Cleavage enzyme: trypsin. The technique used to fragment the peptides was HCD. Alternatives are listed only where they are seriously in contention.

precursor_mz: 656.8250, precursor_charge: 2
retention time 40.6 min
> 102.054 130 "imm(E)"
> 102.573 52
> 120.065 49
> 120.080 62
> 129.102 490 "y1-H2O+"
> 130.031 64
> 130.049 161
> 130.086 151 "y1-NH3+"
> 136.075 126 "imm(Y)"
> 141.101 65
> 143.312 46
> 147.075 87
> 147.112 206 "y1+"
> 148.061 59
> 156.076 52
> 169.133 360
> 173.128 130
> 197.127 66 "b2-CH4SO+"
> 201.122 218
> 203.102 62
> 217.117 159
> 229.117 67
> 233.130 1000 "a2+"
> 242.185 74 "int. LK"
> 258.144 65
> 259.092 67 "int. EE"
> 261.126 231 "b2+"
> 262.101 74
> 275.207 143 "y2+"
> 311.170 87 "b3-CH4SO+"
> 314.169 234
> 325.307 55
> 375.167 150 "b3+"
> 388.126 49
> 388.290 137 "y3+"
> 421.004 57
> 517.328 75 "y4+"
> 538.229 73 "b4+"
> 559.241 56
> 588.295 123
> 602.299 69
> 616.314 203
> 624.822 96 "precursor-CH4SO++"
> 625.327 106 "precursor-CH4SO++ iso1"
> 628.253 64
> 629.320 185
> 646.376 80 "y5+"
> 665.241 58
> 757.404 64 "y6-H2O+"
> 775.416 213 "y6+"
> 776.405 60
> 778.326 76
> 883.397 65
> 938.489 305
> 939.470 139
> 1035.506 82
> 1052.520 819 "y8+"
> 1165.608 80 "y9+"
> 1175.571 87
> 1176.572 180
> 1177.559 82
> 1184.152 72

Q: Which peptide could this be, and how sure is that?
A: M[+15.9949]INYEEELKK
Estimated probability: 99%
Lower-ranked matches: nothing close

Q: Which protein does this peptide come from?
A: Uncharacterized protein (BLCOC_09320, A0ABZ0U5V3), residues 1 to 10.

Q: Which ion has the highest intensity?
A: m/z 233.130, ion a2+, the first 2 residues (MI), charge 1+, minus CO.

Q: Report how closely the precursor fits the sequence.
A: Error -2.0 ppm vs. calculated m/z 656.8263.

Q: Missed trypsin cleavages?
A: 1 found, after K9.